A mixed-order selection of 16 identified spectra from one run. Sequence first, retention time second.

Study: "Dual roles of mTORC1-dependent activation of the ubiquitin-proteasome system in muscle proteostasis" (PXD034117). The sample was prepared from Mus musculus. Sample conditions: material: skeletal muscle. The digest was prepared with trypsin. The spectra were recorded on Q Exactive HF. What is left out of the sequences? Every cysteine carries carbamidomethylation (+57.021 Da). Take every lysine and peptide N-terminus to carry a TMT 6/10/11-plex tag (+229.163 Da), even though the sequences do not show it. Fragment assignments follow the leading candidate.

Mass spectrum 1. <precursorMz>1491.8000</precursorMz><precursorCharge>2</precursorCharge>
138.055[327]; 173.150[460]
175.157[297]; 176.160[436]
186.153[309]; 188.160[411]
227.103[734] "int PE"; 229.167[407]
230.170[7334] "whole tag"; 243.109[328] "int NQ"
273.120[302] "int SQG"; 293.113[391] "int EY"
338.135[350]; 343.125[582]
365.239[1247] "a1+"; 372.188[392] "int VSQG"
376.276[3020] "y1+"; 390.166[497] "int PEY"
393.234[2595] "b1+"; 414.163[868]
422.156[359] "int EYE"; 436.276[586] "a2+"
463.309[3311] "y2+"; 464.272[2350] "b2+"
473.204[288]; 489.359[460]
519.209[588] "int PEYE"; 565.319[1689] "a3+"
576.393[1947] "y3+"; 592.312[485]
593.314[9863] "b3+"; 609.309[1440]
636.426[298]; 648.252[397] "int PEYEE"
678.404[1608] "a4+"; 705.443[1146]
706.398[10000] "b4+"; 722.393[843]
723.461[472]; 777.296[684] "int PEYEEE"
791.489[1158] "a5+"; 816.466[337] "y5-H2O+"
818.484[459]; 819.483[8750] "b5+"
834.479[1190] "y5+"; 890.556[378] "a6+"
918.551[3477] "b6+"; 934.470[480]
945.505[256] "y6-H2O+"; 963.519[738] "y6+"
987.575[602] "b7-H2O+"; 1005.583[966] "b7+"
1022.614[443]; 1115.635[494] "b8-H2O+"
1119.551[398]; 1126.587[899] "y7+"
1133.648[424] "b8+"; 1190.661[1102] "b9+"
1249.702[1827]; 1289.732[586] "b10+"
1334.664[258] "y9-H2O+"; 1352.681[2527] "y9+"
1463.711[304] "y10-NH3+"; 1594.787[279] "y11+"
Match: YAELLVSQGVVNQPEYEEEISK (prob. 99%)
Elution time: 76.5 minutes

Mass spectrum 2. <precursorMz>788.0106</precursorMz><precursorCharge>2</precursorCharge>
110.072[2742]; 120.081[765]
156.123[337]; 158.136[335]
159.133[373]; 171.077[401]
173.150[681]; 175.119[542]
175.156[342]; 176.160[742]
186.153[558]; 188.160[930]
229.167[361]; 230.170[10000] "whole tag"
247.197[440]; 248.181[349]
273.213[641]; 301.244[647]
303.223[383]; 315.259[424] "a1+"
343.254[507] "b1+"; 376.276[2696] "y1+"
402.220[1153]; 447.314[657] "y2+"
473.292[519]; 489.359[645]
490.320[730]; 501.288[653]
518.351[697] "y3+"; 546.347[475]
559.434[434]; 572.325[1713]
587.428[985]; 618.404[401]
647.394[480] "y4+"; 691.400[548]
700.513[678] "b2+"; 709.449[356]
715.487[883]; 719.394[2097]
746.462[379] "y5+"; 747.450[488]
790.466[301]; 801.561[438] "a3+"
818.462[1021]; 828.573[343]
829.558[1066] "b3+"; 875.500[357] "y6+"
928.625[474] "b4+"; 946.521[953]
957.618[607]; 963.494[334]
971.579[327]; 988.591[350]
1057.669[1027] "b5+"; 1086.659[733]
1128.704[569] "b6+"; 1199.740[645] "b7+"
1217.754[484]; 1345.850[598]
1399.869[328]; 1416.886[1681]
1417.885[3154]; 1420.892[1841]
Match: LKEVEAAK (prob. 99%)
Elution time: 41.2 minutes

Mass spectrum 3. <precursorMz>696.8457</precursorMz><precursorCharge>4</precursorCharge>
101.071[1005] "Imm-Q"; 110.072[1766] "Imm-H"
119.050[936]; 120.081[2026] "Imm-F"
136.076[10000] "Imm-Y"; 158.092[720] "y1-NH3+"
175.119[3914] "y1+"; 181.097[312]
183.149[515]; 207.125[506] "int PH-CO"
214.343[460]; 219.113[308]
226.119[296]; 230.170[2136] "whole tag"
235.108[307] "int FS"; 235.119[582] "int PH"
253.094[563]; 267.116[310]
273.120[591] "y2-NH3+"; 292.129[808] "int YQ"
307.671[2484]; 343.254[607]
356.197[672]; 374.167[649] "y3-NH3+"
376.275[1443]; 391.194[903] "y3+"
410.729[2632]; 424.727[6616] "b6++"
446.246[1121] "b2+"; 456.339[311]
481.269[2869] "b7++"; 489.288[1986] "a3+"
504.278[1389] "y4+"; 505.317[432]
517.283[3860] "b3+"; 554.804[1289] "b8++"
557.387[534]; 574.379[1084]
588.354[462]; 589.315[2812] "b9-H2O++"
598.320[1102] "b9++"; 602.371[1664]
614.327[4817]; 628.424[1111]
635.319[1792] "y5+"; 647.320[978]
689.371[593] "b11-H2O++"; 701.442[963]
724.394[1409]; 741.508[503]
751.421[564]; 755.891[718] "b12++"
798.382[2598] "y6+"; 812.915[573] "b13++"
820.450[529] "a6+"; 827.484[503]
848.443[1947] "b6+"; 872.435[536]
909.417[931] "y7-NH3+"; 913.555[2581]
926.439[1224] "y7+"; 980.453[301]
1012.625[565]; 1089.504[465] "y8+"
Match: SEAPPHIFSISDNAYQYMLTDR (prob. 99%)
Looks chimeric with: LITAIGDVVNHDPAVGDR (3+, m/z 697.72): b2+ 456.34; b3+ 557.39; y6+ 614.33; b4+ 628.42; b5+ 741.51; b7+ 913.56; y9+ 980.45; b8+ 1012.63
Elution time: 75.6 minutes

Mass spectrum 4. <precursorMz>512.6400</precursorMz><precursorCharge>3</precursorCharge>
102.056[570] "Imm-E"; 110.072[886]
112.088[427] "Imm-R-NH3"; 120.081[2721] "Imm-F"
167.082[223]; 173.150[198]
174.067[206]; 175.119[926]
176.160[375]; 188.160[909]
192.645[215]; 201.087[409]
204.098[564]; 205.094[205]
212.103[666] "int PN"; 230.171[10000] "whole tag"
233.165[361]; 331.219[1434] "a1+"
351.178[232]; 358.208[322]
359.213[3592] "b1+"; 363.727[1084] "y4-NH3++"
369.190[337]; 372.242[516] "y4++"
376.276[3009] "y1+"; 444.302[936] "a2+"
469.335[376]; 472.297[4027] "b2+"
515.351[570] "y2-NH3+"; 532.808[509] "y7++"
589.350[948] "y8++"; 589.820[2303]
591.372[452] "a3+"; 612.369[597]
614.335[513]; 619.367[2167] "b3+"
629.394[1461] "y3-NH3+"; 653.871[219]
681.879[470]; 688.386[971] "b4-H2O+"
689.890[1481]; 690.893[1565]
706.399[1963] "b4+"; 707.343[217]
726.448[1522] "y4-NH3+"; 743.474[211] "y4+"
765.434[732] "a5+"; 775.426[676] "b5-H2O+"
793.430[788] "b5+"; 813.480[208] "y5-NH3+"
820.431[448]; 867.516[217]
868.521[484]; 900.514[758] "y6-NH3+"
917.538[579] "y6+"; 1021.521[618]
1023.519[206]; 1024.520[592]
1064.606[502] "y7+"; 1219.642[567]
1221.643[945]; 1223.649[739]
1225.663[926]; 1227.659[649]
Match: EIFSSPNRK (prob. 99%)
Elution time: 33.4 minutes

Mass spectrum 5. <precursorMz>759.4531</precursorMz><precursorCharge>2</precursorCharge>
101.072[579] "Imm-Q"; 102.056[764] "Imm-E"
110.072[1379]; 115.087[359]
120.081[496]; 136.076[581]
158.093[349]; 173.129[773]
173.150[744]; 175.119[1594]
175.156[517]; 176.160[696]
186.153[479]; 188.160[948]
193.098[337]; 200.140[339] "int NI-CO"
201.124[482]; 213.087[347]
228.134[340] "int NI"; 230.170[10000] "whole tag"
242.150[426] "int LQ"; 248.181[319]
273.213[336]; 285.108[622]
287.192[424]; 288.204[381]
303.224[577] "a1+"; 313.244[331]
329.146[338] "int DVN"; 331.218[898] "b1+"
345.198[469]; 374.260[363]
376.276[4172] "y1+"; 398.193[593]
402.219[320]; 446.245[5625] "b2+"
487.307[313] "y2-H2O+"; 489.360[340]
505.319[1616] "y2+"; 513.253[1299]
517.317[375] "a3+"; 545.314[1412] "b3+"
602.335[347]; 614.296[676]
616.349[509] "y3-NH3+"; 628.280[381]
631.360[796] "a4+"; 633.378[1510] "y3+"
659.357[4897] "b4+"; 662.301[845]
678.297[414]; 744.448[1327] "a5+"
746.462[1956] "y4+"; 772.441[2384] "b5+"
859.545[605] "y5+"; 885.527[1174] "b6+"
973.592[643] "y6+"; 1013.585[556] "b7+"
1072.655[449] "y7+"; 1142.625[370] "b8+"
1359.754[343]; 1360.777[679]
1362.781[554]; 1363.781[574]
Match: TDVNILQEK (prob. 99%)
Elution time: 53.9 minutes

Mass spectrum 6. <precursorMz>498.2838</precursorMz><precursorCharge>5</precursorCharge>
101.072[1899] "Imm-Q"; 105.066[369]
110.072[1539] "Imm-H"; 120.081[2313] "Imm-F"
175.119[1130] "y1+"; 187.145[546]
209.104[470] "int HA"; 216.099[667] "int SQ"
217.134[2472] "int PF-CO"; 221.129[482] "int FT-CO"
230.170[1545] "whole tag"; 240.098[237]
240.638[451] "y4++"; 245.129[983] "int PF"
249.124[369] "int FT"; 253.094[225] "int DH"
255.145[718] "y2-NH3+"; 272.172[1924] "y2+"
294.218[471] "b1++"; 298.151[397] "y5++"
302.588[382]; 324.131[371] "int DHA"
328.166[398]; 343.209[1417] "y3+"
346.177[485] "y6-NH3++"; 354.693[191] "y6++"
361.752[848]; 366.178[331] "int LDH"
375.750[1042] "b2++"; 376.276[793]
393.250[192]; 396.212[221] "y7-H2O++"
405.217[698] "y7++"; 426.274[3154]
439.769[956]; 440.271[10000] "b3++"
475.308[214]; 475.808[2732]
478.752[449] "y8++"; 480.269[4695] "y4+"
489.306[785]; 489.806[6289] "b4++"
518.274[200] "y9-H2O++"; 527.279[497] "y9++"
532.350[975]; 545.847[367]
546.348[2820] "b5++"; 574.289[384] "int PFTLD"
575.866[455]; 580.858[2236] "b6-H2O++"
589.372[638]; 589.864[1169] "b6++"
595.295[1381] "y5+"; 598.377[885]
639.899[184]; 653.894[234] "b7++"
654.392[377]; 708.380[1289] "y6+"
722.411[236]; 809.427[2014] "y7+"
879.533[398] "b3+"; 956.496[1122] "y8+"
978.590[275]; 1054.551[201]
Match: KYEVLSQQPFTLDHAPR (prob. 99%)
Elution time: 51.5 minutes

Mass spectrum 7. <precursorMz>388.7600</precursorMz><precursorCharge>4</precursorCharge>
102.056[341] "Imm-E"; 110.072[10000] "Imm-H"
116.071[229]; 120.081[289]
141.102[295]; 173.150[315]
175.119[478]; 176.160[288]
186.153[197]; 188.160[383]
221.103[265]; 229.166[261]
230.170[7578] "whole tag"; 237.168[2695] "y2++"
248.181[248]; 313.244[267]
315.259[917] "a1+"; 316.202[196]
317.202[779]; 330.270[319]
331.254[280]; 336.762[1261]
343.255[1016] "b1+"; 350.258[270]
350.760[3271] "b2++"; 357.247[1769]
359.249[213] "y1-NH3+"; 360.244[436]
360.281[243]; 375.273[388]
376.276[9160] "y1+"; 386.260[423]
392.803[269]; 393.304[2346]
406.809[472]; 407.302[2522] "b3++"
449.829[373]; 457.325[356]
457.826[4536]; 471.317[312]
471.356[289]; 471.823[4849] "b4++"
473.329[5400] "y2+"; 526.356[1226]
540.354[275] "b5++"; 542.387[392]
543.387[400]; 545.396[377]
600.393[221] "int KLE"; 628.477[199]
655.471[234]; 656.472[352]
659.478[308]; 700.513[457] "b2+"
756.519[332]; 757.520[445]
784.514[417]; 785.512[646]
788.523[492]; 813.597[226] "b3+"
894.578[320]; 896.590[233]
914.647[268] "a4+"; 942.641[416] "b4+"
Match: LKLEHPK (prob. 98%)
Elution time: 31.3 minutes

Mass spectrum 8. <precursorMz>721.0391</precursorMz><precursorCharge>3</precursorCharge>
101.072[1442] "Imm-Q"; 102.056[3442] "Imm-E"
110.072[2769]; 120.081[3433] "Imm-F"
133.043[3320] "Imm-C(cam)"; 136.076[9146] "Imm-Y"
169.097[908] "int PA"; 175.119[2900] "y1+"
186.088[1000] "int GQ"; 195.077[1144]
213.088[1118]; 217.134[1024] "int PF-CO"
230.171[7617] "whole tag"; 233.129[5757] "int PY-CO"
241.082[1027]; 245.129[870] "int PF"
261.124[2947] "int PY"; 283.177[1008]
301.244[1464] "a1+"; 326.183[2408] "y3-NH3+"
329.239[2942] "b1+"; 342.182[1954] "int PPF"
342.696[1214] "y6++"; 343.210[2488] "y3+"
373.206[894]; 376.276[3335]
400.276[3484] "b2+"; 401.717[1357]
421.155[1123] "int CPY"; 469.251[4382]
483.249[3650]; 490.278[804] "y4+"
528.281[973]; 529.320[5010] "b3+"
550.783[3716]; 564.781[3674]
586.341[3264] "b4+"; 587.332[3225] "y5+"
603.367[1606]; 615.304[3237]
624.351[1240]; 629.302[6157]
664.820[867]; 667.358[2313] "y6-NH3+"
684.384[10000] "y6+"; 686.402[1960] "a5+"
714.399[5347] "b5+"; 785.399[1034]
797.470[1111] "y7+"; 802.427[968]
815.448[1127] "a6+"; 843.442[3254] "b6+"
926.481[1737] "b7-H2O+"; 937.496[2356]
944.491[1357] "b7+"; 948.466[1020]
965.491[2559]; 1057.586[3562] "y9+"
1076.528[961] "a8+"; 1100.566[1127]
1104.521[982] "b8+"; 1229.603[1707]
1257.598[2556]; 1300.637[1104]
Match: VAEGQETCPYLPPFPAR (prob. 99%)
Elution time: 65.3 minutes

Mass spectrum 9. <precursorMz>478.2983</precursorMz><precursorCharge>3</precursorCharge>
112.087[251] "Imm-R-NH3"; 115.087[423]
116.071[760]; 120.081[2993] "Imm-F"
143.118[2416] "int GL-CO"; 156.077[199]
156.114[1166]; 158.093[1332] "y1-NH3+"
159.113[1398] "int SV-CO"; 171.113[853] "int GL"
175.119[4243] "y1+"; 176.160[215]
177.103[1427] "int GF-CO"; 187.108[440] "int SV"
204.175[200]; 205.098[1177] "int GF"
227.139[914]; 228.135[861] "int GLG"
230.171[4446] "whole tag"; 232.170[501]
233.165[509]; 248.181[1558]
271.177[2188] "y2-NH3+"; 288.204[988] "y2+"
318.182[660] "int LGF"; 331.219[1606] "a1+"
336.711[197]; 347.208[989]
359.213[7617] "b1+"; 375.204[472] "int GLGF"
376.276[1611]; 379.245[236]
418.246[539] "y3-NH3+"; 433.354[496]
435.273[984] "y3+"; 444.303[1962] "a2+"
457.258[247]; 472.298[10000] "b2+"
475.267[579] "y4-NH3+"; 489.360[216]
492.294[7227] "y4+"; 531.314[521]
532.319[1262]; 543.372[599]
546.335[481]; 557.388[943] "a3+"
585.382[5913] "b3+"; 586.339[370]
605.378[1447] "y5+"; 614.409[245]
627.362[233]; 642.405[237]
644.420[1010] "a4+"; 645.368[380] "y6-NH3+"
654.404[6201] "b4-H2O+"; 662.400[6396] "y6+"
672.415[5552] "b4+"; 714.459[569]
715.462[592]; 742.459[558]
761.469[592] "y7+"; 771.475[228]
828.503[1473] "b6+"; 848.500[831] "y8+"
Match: ELLSVGLGFLR (prob. 99%)
Elution time: 91.2 minutes

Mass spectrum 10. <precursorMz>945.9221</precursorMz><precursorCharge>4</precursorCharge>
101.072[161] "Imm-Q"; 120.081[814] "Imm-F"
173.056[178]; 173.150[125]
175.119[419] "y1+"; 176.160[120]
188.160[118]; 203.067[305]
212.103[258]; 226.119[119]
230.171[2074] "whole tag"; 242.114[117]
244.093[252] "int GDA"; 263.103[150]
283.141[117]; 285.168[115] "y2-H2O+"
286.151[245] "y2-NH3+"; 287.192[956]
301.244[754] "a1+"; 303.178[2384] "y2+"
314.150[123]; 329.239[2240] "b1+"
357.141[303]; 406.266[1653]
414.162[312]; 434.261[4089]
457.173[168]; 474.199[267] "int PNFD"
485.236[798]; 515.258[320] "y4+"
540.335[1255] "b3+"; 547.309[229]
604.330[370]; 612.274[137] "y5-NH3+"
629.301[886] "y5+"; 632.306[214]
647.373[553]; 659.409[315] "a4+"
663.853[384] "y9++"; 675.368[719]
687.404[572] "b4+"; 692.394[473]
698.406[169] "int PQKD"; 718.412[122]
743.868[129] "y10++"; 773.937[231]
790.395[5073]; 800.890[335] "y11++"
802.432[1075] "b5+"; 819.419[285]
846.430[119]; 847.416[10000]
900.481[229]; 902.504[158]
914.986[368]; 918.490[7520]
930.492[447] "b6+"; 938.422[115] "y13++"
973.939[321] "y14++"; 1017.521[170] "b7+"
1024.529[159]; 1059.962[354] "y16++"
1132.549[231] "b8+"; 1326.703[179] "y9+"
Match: VPNFDQSDSDGDGVGDACDNCPQKDNPDQR (prob. 99%)
Elution time: 43.7 minutes

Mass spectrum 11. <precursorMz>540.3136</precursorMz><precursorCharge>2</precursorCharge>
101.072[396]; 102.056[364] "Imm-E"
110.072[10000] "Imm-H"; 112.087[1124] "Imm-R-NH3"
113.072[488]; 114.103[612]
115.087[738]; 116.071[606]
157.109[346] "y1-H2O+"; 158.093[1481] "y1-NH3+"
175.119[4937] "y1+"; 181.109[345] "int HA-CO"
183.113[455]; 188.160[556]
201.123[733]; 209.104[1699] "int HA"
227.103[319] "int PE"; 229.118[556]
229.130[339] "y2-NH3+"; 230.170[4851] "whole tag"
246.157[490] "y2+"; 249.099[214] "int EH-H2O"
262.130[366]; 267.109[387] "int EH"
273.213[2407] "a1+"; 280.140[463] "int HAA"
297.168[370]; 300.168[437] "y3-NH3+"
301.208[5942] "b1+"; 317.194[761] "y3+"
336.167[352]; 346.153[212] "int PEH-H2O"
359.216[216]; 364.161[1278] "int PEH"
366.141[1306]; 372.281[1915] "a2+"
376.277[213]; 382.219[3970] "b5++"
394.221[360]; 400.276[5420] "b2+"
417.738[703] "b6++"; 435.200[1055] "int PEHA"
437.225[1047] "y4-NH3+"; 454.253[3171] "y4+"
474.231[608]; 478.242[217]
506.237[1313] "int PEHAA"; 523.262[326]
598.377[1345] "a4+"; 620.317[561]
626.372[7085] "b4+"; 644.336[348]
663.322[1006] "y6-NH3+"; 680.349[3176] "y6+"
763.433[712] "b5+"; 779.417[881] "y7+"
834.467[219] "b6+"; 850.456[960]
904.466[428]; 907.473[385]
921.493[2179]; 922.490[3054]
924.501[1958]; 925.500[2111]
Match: AVPEHAAR (prob. 99%)
Elution time: 20.2 minutes

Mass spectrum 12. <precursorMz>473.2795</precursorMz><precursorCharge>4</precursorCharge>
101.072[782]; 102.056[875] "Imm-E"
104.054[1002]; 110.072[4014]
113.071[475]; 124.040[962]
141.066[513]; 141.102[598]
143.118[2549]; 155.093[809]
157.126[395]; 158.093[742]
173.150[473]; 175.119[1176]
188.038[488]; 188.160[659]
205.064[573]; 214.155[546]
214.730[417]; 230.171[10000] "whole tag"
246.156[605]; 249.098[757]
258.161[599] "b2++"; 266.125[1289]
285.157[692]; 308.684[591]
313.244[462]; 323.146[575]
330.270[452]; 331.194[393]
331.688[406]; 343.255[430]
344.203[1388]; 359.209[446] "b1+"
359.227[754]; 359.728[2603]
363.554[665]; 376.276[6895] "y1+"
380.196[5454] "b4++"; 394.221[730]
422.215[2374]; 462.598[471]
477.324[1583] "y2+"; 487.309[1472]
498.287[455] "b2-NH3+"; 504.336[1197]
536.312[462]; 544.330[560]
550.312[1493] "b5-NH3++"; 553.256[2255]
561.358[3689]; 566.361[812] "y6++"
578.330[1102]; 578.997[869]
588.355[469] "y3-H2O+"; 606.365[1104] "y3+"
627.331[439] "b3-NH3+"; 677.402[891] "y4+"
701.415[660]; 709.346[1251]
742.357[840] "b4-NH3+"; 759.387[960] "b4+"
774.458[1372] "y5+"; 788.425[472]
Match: EREDKPAETK (prob. 99%)
Elution time: 20.2 minutes

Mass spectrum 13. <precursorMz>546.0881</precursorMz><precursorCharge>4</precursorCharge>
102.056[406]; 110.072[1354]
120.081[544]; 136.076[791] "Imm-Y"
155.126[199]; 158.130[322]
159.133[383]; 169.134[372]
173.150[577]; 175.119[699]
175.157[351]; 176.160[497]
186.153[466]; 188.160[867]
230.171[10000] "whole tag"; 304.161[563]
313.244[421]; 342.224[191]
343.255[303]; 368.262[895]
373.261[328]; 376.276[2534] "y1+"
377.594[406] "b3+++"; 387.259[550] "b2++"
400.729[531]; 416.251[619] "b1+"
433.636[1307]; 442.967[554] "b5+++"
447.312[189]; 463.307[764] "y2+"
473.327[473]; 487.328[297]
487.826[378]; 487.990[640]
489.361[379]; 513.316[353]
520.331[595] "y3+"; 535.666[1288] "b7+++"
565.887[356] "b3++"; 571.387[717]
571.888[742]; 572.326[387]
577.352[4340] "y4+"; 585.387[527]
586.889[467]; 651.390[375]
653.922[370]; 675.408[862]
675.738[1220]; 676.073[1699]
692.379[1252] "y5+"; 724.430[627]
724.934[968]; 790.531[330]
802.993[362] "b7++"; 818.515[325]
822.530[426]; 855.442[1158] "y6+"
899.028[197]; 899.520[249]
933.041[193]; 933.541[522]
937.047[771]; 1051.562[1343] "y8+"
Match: WKKPVYDGGSK (prob. 99%)
Elution time: 42.3 minutes

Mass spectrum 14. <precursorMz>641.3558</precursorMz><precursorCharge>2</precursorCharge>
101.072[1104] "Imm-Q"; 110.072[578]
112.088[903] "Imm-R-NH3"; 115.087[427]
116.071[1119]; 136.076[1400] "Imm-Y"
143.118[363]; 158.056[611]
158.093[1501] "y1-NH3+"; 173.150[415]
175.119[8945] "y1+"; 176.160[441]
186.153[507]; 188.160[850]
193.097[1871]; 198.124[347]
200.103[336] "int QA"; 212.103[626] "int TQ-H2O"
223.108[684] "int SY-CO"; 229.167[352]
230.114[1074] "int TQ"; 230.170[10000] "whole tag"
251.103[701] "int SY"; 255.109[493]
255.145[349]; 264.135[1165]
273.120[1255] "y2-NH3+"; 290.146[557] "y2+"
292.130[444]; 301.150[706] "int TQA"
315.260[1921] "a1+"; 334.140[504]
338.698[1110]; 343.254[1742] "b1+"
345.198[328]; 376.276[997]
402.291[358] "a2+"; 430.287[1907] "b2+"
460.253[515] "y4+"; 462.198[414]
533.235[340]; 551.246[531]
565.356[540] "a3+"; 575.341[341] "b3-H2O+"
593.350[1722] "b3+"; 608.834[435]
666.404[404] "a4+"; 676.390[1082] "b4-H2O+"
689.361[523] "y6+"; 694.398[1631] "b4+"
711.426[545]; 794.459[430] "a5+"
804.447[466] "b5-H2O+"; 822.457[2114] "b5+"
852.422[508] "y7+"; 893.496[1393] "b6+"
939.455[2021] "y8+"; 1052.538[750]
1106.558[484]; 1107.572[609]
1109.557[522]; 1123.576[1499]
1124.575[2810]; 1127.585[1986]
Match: ISYTQAVDR (prob. 99%)
Elution time: 36.7 minutes

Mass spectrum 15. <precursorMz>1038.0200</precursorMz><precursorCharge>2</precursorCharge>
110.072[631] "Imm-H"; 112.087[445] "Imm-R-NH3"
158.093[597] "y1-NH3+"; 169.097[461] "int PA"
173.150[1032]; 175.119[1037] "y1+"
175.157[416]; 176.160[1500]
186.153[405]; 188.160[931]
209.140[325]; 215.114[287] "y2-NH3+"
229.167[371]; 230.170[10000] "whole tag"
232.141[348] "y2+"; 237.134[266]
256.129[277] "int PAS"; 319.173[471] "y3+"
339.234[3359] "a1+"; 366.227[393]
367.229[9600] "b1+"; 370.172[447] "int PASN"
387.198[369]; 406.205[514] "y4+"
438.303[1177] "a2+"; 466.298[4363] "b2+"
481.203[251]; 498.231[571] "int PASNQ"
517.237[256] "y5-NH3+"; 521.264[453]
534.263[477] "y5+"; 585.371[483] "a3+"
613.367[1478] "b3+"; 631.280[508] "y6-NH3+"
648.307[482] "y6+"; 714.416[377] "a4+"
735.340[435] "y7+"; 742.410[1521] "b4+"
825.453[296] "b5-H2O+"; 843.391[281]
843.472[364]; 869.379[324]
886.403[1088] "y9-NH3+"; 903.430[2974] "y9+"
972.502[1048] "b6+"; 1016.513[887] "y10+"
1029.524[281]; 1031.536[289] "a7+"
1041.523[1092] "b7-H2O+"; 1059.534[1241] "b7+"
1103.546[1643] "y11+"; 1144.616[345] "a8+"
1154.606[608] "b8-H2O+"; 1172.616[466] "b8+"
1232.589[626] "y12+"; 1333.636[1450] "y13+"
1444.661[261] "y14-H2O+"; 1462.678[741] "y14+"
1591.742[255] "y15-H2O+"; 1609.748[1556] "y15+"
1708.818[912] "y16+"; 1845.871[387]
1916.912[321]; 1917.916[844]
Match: HVFETESLPASNQSSGR (prob. 90%)
Elution time: 35.9 minutes

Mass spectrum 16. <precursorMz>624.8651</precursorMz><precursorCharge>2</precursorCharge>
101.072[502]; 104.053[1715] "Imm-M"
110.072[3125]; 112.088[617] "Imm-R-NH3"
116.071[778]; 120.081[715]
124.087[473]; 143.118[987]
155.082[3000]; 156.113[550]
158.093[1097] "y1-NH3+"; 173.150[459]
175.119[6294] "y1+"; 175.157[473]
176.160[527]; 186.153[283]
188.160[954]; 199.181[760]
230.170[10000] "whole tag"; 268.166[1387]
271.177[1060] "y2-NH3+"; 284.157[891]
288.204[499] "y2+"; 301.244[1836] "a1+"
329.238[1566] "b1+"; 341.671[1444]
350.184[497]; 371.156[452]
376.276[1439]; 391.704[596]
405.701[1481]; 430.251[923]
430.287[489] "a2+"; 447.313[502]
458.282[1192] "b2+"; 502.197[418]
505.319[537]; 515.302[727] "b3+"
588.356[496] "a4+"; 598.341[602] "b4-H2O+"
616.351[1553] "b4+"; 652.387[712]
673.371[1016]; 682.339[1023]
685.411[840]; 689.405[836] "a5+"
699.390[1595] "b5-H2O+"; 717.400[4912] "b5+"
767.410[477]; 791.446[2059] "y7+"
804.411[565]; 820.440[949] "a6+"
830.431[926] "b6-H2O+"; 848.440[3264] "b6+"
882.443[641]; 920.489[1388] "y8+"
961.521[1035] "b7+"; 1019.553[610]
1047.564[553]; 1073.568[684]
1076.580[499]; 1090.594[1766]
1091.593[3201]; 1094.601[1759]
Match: VEGTTMLIR (prob. 99%)
Elution time: 51.6 minutes